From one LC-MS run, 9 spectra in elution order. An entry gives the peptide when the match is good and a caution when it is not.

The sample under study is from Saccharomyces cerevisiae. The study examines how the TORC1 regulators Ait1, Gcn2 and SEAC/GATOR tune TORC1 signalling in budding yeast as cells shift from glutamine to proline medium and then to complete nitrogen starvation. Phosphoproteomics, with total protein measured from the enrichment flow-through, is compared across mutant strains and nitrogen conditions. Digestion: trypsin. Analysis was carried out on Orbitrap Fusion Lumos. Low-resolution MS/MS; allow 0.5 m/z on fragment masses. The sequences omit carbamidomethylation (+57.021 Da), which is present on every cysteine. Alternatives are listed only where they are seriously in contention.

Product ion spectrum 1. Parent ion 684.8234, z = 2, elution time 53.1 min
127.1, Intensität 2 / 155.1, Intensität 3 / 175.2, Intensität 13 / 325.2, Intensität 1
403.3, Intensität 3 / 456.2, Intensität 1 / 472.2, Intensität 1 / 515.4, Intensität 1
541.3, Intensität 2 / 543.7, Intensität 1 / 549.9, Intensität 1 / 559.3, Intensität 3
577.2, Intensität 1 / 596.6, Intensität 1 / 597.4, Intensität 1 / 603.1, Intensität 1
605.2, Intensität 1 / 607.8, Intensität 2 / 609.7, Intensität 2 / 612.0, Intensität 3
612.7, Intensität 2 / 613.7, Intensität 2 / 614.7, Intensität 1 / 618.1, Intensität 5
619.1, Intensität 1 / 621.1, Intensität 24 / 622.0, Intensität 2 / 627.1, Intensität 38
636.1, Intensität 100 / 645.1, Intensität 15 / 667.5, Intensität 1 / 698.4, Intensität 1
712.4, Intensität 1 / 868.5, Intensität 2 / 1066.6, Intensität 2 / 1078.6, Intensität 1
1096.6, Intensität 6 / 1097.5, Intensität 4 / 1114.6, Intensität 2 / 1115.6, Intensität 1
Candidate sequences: {"GPSTNVRSS[Phospho]LDR": "65%", "GPSTNVRS[Phospho]SLDR": "25%", "GPST[Phospho]NVRSSLDR": "5%"}
From protein: Phospholipid-transporting ATPase DNF1 (DNF1, P32660)
Matched peaks for the first candidate:
* 127.1 = a2
* 155.1 = b2
* 175.2 = y1
* 403.3 = y3
* 559.3 = y5-H3PO4
* 636.1 = prec-H3PO4^2+
* 868.5 = b9-H3PO4
* 1096.6 = b11-H3PO4
* 1097.5 = b11-H3PO4 M+1

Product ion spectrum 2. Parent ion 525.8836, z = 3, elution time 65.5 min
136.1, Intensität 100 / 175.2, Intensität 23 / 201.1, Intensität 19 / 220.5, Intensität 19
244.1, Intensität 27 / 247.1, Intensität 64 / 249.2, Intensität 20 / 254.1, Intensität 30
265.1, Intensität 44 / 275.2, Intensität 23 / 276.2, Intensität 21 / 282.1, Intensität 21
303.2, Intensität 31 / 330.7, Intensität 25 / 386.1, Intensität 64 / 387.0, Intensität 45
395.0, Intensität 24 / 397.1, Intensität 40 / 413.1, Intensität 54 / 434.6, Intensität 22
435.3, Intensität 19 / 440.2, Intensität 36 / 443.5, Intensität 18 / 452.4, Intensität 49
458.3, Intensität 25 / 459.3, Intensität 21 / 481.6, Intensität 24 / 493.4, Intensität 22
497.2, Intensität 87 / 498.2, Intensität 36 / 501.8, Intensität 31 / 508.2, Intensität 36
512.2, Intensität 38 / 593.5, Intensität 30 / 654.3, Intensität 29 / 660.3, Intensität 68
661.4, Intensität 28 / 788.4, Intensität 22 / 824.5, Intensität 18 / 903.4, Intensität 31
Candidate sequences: {"EYS[Phospho]NVDQYGHQR": "95%"}
Elemental formula: C63H91N20O26P; Cleavages seen: 8 of 11; From protein: Uncharacterized transporter YNL095C (YNL095C, P53932)
Matched peaks:
* 136.1 = Y immonium
* 175.2 = y1
* 249.2 = y4^2+
* 265.1 = a2
* 303.2 = y2
* 330.7 = y5^2+
* 395.0 = y6^2+ or b6^2+
* 440.2 = y3
* 452.4 = y7^2+
* 497.2 = y4
* 498.2 = y4 M+1
* 501.8 = y8^2+
* 593.5 = y10-H3PO4^2+
* 660.3 = y5
* 661.4 = y5 M+1
* 788.4 = y6
* 903.4 = y7

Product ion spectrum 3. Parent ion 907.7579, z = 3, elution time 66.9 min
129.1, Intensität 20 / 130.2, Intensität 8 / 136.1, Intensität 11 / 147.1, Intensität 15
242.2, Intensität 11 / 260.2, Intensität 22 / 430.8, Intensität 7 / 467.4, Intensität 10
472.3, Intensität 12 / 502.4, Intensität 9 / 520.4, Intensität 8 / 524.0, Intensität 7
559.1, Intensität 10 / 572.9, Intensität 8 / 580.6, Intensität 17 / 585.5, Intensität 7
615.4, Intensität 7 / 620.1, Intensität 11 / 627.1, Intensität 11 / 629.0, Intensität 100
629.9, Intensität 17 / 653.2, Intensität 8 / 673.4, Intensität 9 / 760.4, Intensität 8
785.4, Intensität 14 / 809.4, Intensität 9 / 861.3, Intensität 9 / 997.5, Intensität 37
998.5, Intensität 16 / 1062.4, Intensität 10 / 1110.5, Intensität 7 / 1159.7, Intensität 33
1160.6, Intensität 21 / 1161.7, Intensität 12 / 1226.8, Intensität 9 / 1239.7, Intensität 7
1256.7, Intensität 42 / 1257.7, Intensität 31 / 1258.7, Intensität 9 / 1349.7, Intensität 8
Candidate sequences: {"KIKS[Phospho]STSVQSS[Phospho]ATPPSNTSSNPDIK": "5%", "KIKSSTS[Phospho]VQSS[Phospho]ATPPSNTSSNPDIK": "5%", "KIKSS[Phospho]TSVQSS[Phospho]ATPPSNTSSNPDIK": "5%", "KIKS[Phospho]STSVQSSAT[Phospho]PPSNTSSNPDIK": "5%", "something else": "80%"}
Matched peaks for the first candidate:
* 129.1 = y1-H2O
* 147.1 = y1
* 242.2 = b2
* 260.2 = y2
* 472.3 = y4
* 580.6 = y11^2+
* 629.0 = y12^2+
* 673.4 = y6
* 760.4 = y7
* 861.3 = y8
* 1062.4 = y10
* 1159.7 = y11
* 1160.6 = y11 M+1
* 1256.7 = y12
* 1257.7 = y12 M+1

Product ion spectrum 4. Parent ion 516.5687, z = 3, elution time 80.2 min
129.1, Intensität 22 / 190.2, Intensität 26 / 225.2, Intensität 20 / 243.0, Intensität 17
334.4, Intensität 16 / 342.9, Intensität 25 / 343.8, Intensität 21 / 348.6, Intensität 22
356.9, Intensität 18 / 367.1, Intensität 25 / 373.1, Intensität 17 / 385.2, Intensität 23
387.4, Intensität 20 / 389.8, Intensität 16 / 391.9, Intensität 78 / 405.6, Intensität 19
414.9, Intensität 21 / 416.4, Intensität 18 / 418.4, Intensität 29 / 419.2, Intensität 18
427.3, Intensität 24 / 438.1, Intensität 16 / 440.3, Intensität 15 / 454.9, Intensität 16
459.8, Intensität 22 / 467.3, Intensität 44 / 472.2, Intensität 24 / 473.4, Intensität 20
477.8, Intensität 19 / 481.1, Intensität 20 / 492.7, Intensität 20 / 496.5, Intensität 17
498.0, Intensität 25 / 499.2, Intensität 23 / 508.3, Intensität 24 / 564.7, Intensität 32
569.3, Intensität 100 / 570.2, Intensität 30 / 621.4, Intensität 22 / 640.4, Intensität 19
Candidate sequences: {"SHS[Phospho]LVS[Phospho]HAPSIPR": "60%", "S[Phospho]HSLVS[Phospho]HAPSIPR": "35%"}
From protein: Meiotic sister-chromatid recombination protein 3 (MSC3, Q05812)
Matched peaks for the first candidate:
* 367.1 = y3-H2O
* 385.2 = y3
* 391.9 = b3
* 405.6 = b7-H3PO4^2+
* 472.2 = y4
* 569.3 = y5
* 570.2 = y5 M+1
* 640.4 = y6

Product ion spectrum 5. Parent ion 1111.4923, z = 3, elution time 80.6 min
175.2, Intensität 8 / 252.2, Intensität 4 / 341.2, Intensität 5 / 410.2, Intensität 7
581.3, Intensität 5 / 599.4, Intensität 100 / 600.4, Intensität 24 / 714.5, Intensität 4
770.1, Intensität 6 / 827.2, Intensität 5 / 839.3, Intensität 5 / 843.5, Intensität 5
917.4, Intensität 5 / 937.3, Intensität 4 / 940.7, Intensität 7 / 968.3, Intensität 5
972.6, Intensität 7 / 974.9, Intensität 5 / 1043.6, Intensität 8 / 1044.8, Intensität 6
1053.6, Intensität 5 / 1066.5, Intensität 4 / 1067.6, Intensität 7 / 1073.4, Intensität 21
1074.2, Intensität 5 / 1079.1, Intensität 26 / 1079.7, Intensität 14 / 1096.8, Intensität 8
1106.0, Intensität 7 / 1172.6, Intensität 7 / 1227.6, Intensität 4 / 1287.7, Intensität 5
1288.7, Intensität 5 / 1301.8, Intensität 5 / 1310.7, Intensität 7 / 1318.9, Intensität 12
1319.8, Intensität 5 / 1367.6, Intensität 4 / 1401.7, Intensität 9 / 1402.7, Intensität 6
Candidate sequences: {"AIRS[Phospho]GNEEESGNEQVNHNDEAEEDPLLTR": "98%"}
Elemental formula: C130H207N42O59P; Cleavages seen: 15 of 28; From protein: Palmitoyltransferase AKR1 (AKR1, P39010)
Matched peaks:
* 175.2 = y1
* 341.2 = b3
* 410.2 = b4-H3PO4
* 599.4 = y5
* 600.4 = y5 M+1
* 714.5 = y6
* 770.1 = y13^2+
* 827.2 = y14^2+
* 843.5 = y7
* 917.4 = b17-H3PO4^2+
* 937.3 = b8
* 940.7 = y16^2+
* 972.6 = y8
* 1043.6 = y9
* 1066.5 = b9
* 1079.1 = prec-H3PO4^3+
* 1096.8 = b20-H3PO4^2+
* 1172.6 = y10
* 1287.7 = y11
* 1288.7 = y11 M+1
* 1318.9 = b24-H3PO4^2+ or y23-H2O^2+
* 1401.7 = y12
* 1402.7 = y12 M+1

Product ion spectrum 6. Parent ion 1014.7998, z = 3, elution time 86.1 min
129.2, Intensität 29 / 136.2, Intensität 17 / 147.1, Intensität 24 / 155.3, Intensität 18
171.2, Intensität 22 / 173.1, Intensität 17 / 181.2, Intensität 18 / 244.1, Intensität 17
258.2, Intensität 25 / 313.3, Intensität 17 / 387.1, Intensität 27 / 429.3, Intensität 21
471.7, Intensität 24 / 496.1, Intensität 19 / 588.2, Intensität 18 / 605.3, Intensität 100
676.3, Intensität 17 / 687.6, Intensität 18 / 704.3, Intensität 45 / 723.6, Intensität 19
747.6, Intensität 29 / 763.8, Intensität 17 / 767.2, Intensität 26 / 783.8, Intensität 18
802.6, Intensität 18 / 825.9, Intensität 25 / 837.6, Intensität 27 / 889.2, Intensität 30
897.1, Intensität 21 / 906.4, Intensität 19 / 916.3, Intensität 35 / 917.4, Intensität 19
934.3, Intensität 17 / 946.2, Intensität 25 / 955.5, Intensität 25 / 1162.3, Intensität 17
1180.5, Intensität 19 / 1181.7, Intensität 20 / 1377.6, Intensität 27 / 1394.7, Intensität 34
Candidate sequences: {"KYLQETSENSLTPTNSNTS[Phospho]YVSNQEK": "30%", "KYLQETSENSLTPTNSNT[Phospho]SYVSNQEK": "30%", "KYLQETSENSLTPTNS[Phospho]NTSYVSNQEK": "15%", "KYLQETSENSLTPT[Phospho]NSNTSYVSNQEK": "5%", "something else": "20%"}
From protein: Protein NNF2 (NNF2, P53253)
Matched peaks for the first candidate:
* 129.2 = y1-H2O
* 136.2 = Y immonium
* 147.1 = y1
* 258.2 = y2-H2O or b4-H2O^2+
* 387.1 = y3-NH3 or b3-H2O
* 588.2 = y5-NH3
* 605.3 = y5
* 704.3 = y6
* 1180.5 = b10
* 1377.6 = b12-NH3
* 1394.7 = b12

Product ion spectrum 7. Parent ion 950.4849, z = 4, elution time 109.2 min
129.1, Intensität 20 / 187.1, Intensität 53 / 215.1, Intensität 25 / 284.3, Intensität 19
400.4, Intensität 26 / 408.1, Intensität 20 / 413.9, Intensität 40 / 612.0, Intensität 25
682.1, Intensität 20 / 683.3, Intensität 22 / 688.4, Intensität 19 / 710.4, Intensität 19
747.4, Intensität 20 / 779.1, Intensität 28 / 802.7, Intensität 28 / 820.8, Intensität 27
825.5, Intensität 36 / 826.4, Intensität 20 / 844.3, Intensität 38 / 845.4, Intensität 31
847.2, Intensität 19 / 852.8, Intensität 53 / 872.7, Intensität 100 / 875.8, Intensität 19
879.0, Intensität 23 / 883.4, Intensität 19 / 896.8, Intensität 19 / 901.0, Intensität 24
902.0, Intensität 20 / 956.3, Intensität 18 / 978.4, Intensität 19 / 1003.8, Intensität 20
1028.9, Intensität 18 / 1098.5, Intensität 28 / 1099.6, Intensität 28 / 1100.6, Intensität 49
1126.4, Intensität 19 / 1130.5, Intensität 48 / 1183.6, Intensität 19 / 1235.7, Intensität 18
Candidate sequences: {"S[Phospho]QPPSVVPLHLTTSTSRKT[Phospho]EQEPSLLHSAIIER": "10%", "S[Phospho]QPPS[Phospho]VVPLHLTTSTSRKTEQEPSLLHSAIIER": "10%", "S[Phospho]QPPSVVPLHLTTS[Phospho]TSRKTEQEPSLLHSAIIER": "5%", "S[Phospho]QPPSVVPLHLTTSTS[Phospho]RKTEQEPSLLHSAIIER": "5%", "something else": "70%"}
Matched peaks for the first candidate:
* 400.4 = y3-NH3
* 688.4 = y6
* 825.5 = y7
* 826.4 = y7 M+1
* 852.8 = y15-H3PO4^2+
* 1235.7 = y11 or b11

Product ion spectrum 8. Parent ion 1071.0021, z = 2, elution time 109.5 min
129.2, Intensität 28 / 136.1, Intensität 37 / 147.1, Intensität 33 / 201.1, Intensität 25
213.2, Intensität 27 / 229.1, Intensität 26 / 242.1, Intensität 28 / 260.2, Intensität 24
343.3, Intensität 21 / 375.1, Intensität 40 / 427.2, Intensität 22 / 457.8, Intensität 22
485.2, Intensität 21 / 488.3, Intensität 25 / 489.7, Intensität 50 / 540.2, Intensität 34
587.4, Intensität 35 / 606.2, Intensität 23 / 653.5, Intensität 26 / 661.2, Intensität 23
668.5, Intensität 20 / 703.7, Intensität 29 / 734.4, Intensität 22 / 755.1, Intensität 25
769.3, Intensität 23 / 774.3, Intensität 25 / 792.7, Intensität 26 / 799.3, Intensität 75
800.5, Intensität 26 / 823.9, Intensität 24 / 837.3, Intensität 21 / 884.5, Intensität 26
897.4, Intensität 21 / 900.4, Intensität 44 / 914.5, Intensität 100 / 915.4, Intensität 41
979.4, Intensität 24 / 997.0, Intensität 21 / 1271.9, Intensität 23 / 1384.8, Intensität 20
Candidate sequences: {"NNNTSQISS[Phospho]TNTPDVIDLK": "35%", "NNNTSQIS[Phospho]STNTPDVIDLK": "30%", "NNNTSQISSTNT[Phospho]PDVIDLK": "15%", "NNNTSQISST[Phospho]NTPDVIDLK": "15%"}
From protein: Actin-like protein ARP8 (ARP8, Q12386)
Matched peaks for the first candidate:
* 129.2 = y1-H2O
* 147.1 = y1
* 201.1 = a2
* 229.1 = b2
* 242.1 = y2-H2O
* 260.2 = y2
* 343.3 = b3
* 375.1 = y3
* 427.2 = b4-NH3
* 488.3 = y4
* 587.4 = y5
* 799.3 = y7
* 800.5 = y7 M+1
* 900.4 = y8
* 1384.8 = y13-H3PO4

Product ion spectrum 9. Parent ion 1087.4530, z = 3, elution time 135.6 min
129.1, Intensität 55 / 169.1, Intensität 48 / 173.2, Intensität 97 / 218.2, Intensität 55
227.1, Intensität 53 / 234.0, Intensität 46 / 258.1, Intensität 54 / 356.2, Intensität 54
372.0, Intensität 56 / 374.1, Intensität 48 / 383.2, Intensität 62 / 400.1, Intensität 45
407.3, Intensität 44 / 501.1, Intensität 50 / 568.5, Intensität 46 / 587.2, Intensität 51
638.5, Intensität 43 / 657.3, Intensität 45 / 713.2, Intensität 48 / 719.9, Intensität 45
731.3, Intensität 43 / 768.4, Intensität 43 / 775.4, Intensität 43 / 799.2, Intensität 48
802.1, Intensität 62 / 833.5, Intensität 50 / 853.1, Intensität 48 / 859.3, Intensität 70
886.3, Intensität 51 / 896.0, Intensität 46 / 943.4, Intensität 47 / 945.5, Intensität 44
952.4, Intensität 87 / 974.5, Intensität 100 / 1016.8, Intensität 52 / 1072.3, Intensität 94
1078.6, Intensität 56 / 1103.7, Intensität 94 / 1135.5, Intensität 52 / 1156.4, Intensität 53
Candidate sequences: {"NTS[Phospho]NTDDNVDDIGDEEDEVEDEASAVALAK": "35%", "NTSNT[Phospho]DDNVDDIGDEEDEVEDEASAVALAK": "30%", "NT[Phospho]SNTDDNVDDIGDEEDEVEDEASAVALAK": "25%"}
From protein: Histone deacetylase complex subunit CTI6 (CTI6, Q08923)
Matched peaks for the first candidate:
* 129.1 = y1-H2O
* 218.2 = y2
* 383.2 = b3
* 501.1 = y5
* 713.2 = b6
* 853.1 = y16^2+
* 859.3 = y9
* 943.4 = b9-H3PO4
* 974.5 = y10
* 1103.7 = y11
* 1156.4 = b10